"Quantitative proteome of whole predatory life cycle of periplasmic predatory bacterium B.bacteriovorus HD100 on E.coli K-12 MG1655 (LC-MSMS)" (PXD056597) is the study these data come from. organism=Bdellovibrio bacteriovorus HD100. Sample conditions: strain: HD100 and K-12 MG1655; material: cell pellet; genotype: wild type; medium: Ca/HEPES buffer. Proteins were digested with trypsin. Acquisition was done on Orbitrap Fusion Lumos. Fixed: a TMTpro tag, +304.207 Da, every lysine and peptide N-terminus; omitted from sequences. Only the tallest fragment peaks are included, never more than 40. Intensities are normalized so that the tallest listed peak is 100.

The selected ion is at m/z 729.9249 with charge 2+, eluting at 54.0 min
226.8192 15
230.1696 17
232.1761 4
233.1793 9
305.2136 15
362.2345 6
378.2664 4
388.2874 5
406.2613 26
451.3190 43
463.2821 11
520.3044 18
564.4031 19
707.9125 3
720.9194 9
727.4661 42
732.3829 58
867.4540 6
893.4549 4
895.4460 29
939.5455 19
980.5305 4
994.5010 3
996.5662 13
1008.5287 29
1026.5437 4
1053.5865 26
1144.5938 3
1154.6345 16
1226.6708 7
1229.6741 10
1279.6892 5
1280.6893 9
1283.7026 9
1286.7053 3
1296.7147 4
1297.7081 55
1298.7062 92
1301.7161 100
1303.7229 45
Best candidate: TGGPDYLK - 99%
Modifications: only the fixed ones
Chemical formula: C54[13C]14H109N11[15N]4O19
Monoisotopic mass: 1457.8375 Da
Mass error: -1.6 ppm
Backbone bonds with an ion: 6 of 7
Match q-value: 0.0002
From protein: L-glutamate gamma-semialdehyde dehydrogenase (putA, Q6MNK1)
Location: 953-960
Organism: Bdellovibrio bacteriovorus
Stretches of unproven order: P4-D5
Matched peaks: {"whole tag": 305.21, "a1": 378.27, "b1": 406.26, "y1": 451.32, "b2": 463.28, "b3": 520.30, "y2": 564.40, "p-H2O²⁺": 720.92, "y3": 727.47, "b5": 732.38, "a6": 867.45, "b6": 895.45, "y5": 939.55, "a7": 980.53, "y6": 996.57, "b7": 1008.53, "y7": 1053.59}